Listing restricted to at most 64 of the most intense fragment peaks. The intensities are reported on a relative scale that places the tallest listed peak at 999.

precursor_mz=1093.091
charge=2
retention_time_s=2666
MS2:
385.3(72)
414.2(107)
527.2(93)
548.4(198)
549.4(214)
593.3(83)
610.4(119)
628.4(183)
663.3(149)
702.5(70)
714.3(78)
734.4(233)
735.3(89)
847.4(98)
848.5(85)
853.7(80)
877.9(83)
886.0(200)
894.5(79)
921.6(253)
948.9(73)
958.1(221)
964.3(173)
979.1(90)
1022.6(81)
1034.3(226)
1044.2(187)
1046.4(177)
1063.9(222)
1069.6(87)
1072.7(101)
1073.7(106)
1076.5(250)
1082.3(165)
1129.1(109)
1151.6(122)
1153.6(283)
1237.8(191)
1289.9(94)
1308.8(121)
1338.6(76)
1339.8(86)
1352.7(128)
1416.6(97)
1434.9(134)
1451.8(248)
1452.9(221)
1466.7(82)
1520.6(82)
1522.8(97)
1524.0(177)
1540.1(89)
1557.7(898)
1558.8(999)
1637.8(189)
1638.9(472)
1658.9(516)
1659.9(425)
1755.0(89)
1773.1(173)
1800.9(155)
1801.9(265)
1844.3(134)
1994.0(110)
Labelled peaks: 385.3 y3+, 548.4 y4+, 663.3 y5+, 734.4 y6+, 847.4 y7+, 1557.7 y13+, 1658.9 y14+, 414.2 b4+, 628.4 b6+, 1338.6 b12+, 1451.8 b13+, 1522.8 b14+, 1637.8 b15+, 1800.9 b16+, 1755.0 y15-NH3+, 610.4 b6-H2O+, 735.3 y6+ M+1, 1452.9 b13+ M+1, 1558.8 y13+ M+1, 1659.9 y14+ M+1
First choice: [Carbamidomethyl]-TALALTPEIEELLADYPLR
Confidence: 70%
Precursor neutral mass: 2184.167 Da

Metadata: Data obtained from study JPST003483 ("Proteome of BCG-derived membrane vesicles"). The sample material stems from Mycobacterium tuberculosis variant bovis BCG. The sample: strain: BCG; material: membrane vesicles; extract: SDS-PAGE in-gel tryptic digest. The protein sample was treated with trypsin for digestion. Which instrument? LTQ Orbitrap Velos Pro. Expect fragment mass errors of up to 0.5 m/z.